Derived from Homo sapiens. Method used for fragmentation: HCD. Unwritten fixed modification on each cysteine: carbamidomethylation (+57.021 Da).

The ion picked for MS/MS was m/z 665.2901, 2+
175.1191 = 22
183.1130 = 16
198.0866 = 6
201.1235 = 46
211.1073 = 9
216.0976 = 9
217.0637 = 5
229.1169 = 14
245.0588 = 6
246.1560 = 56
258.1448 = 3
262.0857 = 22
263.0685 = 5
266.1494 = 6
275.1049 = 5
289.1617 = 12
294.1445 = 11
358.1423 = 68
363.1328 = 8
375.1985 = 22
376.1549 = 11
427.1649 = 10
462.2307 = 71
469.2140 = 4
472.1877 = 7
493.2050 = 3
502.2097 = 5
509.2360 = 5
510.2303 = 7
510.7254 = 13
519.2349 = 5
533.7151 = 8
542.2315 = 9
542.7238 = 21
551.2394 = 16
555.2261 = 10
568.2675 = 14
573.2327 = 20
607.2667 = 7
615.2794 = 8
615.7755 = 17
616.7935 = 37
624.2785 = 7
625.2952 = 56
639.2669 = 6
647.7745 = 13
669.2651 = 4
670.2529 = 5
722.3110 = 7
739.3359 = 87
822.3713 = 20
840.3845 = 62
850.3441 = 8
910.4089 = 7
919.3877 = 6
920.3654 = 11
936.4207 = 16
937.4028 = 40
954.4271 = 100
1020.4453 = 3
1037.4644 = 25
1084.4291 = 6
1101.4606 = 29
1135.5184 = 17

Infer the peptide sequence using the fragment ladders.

The precursor m/z of 665.2901 at charge 2+ translates to a neutral mass of 1328.566 Da.

Start at 19.018 (water plus a proton) and follow the y series from the C-terminus:
y1 175.1191: +156.1013 = R
y2 246.1560: +71.0369 = A
y3 375.1985: +129.0425 = E
y4 462.2307: +87.0322 = S
y5 625.2952: +163.0645 = Y
y6 739.3359: +114.0407 = N
y7 840.3845: +101.0486 = T
y8 954.4271: +114.0426 = N
y9 1101.4606: +147.0335 = M(+15.99)
Mass difference, last y ion to MH+: 228.11 = a gap (could be D + L/I, or E + V, or M + P, in either order)

The b series goes from the N-terminus, and its starting value is a proton (1.007):
b2 229.1169: +228.1096 = a gap (could be D + L/I, or E + V, or M + P, in either order)
b3 376.1549: +147.0380 = M(+15.99)
b 1084.4291: +708.2742 = a gap, not read here
The whole peptide (MH+ - H2O) lies 227.13 above the last b ion, matching a gap (could be A + R, or L/I + N, or Q + V, in either order)

What the steps support is (228.1096 Da)M[+15.9949]NTNYSEAR; they leave the rest open.

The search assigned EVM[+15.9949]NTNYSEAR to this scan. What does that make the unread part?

228.1096: EV, 228.111 by calculation
Its calculated mass is 1328.567 Da, and the precursor gives 1328.566.

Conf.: almost certain
Explained peaks: 954.4271 = y8, 739.3359 = y6, 462.2307 = y4, 358.1423 = b3-H2O, 840.3845 = y7, 625.2952 = y5, 246.1560 = y2, 201.1235 = a2, 937.4028 = y8-NH3, 1101.4606 = y9, 1037.4644 = y9-CH4SO, 375.1985 = y3, 175.1191 = y1, 262.0857 = internal M[+15.9949]N, 542.7238 = y9-NH3++, 822.3713 = y7-H2O, 573.2327 = b5-H2O, 551.2394 = y9++, 936.4207 = y8-H2O, 229.1169 = b2, 376.1549 = b3, 542.2315 = y9-H2O++, 216.0976 = internal NT, 211.1073 = b2-H2O, 850.3441 = b7-H2O, 363.1328 = internal M[+15.9949]NT, 722.3110 = y6-NH3, 472.1877 = b4-H2O, 1084.4291 = b9, 198.0866 = internal NT-H2O, 519.2349 = y9-CH4SO++, 493.2050 = internal NTNY